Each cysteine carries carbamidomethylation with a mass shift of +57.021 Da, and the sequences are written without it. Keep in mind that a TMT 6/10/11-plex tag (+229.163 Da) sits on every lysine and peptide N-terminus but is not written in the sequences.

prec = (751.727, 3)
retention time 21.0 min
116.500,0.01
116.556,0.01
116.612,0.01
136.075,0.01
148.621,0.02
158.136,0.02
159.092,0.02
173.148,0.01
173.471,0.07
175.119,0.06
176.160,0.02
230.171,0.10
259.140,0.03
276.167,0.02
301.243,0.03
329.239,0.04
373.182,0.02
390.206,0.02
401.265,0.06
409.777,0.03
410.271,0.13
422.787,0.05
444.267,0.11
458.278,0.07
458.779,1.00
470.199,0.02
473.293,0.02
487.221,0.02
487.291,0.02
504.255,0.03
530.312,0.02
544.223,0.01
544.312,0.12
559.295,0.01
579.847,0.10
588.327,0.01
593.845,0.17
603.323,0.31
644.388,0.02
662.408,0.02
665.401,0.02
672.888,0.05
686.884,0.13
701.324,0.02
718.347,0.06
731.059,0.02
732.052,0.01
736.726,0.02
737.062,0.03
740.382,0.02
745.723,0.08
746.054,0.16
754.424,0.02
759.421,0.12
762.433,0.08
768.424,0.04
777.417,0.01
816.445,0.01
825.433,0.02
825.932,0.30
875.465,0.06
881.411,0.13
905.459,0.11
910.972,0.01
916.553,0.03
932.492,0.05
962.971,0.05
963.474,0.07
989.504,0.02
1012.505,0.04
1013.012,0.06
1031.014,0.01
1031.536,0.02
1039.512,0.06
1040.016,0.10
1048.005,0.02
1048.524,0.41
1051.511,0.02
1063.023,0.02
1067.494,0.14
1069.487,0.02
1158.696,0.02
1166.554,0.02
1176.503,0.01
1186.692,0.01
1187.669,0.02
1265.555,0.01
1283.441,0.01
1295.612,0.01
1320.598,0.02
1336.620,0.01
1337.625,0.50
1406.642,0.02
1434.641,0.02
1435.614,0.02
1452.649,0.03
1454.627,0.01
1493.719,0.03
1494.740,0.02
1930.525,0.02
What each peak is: 175.119 y1 +R; 276.167 y2 +T; 390.206 y3 +N; 504.255 y4 +N; 603.323 y5 +V; 718.347 y6 +D; 881.411 y7 +Y; 1067.494 y8 +W; 1166.554 y9 +V; 1337.625 y11 +GN; 1452.649 y12 +N(+0.98); 905.459 y13++ +K; 962.971 y14++ +D; 329.239 b1 +V; 444.267 b2 +D; 401.265 b3++ +K; 916.553 b4 +N(+0.98); 458.779 b4++; 487.291 b5++ +G; 544.312 b6++ +N; 1186.692 b7 +V; 593.845 b7++; 686.884 b8++ +W; 768.424 b9++ +Y; 825.932 b10++ +D; 875.465 b11++ +V; 932.492 b12++ +N; 989.504 b13++ +N; 259.140 y2-NH3; 373.182 y3-NH3; 487.221 y4-NH3; 701.324 y6-NH3; 1320.598 y11-NH3; 1434.641 y12-H2O; 1435.614 y12-NH3; 301.243 a1; 1158.696 a7; 745.723 precursor-H2O+++; 746.054 precursor-NH3+++; 473.293 internal DK; 530.312 internal KN(+0.98)G; 136.075 Imm-Y; 159.092 Imm-W; 230.171 intact tag; 963.474 y14++ M+1
Best hit: VDKN(+0.98)GNVWYDVNNTR
Confidence: 99%
Elemental formula: C93[13C]8H155N25[15N]2O31
Explained intensity: 68%
Bond coverage: 14 of 14
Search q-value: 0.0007
Taxon: Chlamydomonas reinhardtii
Measured neutral mass: 2252.159 Da

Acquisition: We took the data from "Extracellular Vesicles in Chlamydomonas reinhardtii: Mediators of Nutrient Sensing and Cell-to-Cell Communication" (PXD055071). Species sampled: Chlamydomonas reinhardtii. Digestion of the proteins employed trypsin. Instrument: Orbitrap Fusion, HCD.